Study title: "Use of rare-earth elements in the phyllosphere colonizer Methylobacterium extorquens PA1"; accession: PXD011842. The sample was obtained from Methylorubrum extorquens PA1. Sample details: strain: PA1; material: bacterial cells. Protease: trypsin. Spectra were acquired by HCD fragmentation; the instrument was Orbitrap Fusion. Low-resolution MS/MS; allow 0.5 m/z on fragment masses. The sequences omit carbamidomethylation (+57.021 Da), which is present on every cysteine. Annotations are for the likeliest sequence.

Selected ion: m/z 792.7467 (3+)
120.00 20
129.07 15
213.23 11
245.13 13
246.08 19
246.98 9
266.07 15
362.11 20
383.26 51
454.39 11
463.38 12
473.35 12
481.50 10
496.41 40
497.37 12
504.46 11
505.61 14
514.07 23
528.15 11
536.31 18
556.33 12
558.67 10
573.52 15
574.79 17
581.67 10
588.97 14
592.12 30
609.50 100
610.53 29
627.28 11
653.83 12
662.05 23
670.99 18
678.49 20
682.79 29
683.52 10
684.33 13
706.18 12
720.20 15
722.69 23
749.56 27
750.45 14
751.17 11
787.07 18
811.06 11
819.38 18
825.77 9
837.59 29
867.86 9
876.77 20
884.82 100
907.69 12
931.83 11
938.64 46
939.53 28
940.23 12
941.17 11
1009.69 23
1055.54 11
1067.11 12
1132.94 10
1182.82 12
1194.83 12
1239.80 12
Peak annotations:
383.26: y3 +HAR
496.41: y4 +I
609.50: y5 +L
722.69: y6 +I
837.59: y7 +D
938.64: y8 +T
1009.69: y9 +A
505.61: y9++
1194.83: y11 +GQ
662.05: y12++ +Q
245.13: b2 +IM
481.50: b4 +VH
907.69: b9
454.39: b9++
528.15: b10++ +F
1182.82: b11 +Q
592.12: b11++
1239.80: b12 +G
684.33: b13++ +Q
720.20: b14++ +A
463.38: b4-H2O
678.49: a6 or y19+++
884.82: y17++ or b17++
787.07: parent-H2O+++
497.37: y4 iso1
610.53: y5 iso1
939.53: y8 iso1
Putative peptide: IMVHQPSGGFQGQATDILIHAR 99%
Modifications: none; Calculated monoisotopic mass: 2375.2168 Da; Mass error: +0.6 ppm; Share of listed intensity explained: 58%; Bond coverage: 13 of 21; Protein: ATP-dependent Clp protease proteolytic subunit (clpP, A9W5F5); Protein's organism: Methylorubrum extorquens; Residues whose order the peaks leave open: I1-M2, V3-H4, Q5-G9, H20-R22